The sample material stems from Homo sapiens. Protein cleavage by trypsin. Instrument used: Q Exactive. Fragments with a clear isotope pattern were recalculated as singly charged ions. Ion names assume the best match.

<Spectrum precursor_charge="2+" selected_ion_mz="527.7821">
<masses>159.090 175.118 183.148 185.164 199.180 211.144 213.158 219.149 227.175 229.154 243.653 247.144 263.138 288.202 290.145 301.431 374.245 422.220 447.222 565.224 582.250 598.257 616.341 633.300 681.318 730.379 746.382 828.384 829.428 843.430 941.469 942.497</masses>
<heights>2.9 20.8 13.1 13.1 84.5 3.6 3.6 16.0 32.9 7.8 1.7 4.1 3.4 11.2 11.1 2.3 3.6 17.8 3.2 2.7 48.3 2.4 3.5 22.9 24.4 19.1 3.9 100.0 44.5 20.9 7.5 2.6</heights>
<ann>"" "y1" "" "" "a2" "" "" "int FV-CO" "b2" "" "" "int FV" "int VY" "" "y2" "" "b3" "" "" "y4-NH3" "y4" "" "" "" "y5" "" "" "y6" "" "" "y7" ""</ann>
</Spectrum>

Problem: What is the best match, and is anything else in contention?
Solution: LIFVYEDR (prob. 0.99)

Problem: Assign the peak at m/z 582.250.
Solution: m/z 582.250 is due to y4, that is, the last 4 residues (YEDR), charge 1+.

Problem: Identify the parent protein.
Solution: Paired amphipathic helix protein Sin3b (SIN3B, O75182), residues 652 to 659.